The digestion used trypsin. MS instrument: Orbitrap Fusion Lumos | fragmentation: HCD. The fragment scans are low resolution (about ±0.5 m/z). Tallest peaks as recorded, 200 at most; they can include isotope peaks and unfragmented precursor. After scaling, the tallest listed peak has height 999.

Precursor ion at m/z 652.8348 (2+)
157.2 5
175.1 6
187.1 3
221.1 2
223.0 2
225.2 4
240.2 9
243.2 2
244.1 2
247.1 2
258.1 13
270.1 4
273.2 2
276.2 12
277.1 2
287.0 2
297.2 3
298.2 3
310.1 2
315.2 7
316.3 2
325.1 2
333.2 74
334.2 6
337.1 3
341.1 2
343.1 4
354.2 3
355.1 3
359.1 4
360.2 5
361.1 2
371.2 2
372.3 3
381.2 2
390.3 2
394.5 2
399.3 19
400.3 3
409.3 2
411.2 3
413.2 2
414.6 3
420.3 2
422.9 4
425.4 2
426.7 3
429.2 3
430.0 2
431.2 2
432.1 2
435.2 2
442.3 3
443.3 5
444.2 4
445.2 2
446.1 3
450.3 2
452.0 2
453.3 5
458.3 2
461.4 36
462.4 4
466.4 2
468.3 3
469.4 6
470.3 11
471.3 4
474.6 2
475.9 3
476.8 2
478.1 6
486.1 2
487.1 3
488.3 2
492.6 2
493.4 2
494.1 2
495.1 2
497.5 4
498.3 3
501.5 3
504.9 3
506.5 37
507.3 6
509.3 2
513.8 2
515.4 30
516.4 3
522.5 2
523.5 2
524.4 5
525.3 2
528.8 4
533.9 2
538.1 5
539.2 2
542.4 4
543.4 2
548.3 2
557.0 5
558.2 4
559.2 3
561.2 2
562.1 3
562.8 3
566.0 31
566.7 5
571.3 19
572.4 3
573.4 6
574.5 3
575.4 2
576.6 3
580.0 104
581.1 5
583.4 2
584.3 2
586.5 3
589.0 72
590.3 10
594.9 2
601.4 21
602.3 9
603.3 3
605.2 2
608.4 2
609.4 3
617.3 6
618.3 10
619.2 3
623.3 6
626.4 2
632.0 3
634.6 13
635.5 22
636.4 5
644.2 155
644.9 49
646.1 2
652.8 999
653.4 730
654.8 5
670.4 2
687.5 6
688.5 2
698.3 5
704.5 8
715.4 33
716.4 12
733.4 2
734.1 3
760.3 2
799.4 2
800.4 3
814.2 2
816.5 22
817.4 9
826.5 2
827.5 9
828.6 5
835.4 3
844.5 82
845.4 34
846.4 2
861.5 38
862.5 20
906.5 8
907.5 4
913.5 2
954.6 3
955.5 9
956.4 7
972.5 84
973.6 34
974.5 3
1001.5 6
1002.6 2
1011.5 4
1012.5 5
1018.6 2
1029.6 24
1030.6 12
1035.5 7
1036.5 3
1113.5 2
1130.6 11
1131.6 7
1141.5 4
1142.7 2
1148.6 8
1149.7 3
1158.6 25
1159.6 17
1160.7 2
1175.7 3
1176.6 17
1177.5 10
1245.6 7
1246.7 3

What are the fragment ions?
y2 +EK (276.2) | y3 +G (333.2) | y4 +K (461.4) | y5 +E (590.3) | y6 +N (704.5) | y8 +AM (906.5) | y9 +E (1035.5) | y10 +I (1148.6) | b3 +RIE (399.3) | b4 +A (470.3) | b5 +M (601.4) | b6 +N (715.4) | b7 +E (844.5) | b8 +K (972.5) | b9 +G (1029.6) | b9²⁺ (515.4) | b10 +E (1158.6) | b10²⁺ (580.0) | y2-H2O (258.1) | y3-H2O (315.2) | y4-H2O (443.3) | y10-H2O²⁺ (566.0) | b4-NH3 (453.3) | b6-NH3 (698.3) | b7-NH3 (827.5) | b8-NH3 (955.5) | b9-H2O (1011.5) | b9-NH3 (1012.5) | b9-H2O²⁺ (506.5) | b10-NH3 (1141.5) | a4 (442.3) | a7 (816.5) | precursor-H2O²⁺ (644.2) | b3 isotope (400.3) | y4 isotope (462.4) | b4 isotope (471.3) | b5 isotope (602.3) | b6 isotope (716.4) | b7-NH3 isotope (828.6) | b7 isotope (845.4) | y8 isotope (907.5) | b8 isotope (973.6) | b9 isotope (1030.6) | y9 isotope (1036.5) | y10 isotope (1149.7) | b10 isotope (1159.6)

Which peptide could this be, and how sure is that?
  RIEAMNEKGEK - 99%

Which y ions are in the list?
y2, y3, y4, y5, y6, y8, y9 and y10.

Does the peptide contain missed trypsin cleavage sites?
Count: 2. Location: after R1 and K8.